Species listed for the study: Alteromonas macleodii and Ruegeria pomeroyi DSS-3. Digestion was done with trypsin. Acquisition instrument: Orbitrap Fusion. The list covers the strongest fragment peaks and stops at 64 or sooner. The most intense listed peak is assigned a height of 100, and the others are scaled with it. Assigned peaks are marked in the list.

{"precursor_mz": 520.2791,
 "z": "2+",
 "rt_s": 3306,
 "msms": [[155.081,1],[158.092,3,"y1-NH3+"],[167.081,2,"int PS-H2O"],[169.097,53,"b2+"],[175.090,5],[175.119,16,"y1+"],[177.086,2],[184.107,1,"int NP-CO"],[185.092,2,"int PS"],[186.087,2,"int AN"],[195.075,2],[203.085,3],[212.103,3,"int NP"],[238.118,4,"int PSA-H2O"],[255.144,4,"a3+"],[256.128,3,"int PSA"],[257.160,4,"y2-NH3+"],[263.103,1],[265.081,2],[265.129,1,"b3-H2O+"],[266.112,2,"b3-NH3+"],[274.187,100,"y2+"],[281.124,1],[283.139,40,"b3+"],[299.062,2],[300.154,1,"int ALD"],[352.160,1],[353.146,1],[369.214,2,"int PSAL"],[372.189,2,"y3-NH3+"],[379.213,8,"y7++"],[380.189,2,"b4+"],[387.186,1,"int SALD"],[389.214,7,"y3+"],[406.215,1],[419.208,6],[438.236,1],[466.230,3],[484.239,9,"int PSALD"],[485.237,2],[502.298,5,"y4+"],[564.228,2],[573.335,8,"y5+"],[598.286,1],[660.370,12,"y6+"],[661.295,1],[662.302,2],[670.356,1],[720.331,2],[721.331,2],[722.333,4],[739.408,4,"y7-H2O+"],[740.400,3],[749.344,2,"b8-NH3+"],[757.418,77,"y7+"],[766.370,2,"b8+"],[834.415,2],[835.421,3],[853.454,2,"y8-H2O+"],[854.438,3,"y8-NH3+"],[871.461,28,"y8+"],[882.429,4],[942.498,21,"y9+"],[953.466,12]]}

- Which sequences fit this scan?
  1. PANPSALDVR (confidence 0.99)

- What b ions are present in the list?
  b2, b3, b4 and b8.

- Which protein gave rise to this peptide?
  Efflux transporter, RND family, MFP subunit (SPO1497, Q5LTB7, Ruegeria pomeroyi), residues 97 to 106.

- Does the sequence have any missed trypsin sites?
  None were missed.

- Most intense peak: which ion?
  mz=274.187; ion=y2+; description=the last 2 residues (VR), charge 1+